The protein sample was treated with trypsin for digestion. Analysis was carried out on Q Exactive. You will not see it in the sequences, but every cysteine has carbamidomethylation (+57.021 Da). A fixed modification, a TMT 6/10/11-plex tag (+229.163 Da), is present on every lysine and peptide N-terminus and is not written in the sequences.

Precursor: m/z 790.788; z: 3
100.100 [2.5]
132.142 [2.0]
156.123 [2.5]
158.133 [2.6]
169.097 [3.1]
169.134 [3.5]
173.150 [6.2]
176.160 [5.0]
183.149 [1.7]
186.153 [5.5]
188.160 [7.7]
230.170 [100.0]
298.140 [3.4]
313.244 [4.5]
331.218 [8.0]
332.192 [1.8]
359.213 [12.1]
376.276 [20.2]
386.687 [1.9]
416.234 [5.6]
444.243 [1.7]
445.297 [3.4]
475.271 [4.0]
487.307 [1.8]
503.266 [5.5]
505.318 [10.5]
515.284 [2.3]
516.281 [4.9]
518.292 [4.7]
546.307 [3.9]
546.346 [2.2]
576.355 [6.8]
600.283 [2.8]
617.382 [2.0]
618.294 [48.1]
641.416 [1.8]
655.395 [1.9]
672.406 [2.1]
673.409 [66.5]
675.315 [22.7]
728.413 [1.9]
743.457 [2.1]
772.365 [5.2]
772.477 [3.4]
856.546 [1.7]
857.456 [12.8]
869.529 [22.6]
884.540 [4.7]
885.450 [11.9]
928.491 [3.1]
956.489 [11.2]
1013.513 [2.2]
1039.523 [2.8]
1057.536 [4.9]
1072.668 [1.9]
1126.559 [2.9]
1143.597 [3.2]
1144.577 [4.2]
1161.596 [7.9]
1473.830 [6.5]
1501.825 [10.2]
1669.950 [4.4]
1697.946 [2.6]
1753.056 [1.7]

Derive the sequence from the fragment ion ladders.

Taking the precursor at m/z 790.788 with its charge of 3+, we get a neutral mass of 2369.342 Da.

y ions read from the C-terminal end; the starting point is water plus a proton (19.018):
y1 376.276: +357.258 = K(+229.16)
y2 505.318: +129.042 = E
y3 576.355: +71.037 = A
y4 673.409: +97.054 = P
y5 772.477: +99.068 = V
y6 869.529: +97.052 = P
y? 1753.056: +883.527 = an unread stretch
Last y ion to MH+: 617.29 = an unread stretch

b series (read from the N-terminus; start 1.007, a proton):
b1 359.213: +358.206 = E with the terminal +229.16
b2 416.234: +57.021 = G
b3 503.266: +87.032 = S
b4 618.294: +115.028 = D
b5 675.315: +57.021 = G
b6 772.365: +97.050 = P
b7 885.450: +113.085 = L/I
b8 956.489: +71.039 = A
b9 1057.536: +101.047 = T
b10 1144.577: +87.041 = S
b11 1501.825: +357.248 = K(+229.16)
b13 1697.946: +196.121 = a gap (could be P + V, in either order)

Answer: the peptide is EGSDGPLATSKPVPAEK, with calculated mass 2369.341 Da. Note that the steps do not separate L from I.

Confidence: 99%
Marked peaks:
230.17 → intact tag
673.41 → y4
618.29 → b4
675.32 → b5
869.53 → y6
376.28 → y1
857.46 → a7
359.21 → b1
885.45 → b7
956.49 → b8
505.32 → y2
1501.83 → b11
331.22 → a1
576.36 → y3
1473.83 → a11
416.23 → b2
503.27 → b3
772.37 → b6
1057.54 → b9
1669.95 → a13
1144.58 → b10
475.27 → a3
445.30 → SK internal
772.48 → y5
298.14 → PAE internal
169.10 → PA internal
928.49 → a8
1126.56 → b10-H2O
600.28 → b4-H2O
1039.52 → b9-H2O
1697.95 → b13
546.35 → TSK internal
743.46 → y10^2
617.38 → ATSK internal
655.40 → y4-H2O
641.42 → SKPV internal
487.31 → y2-H2O
1753.06 → y13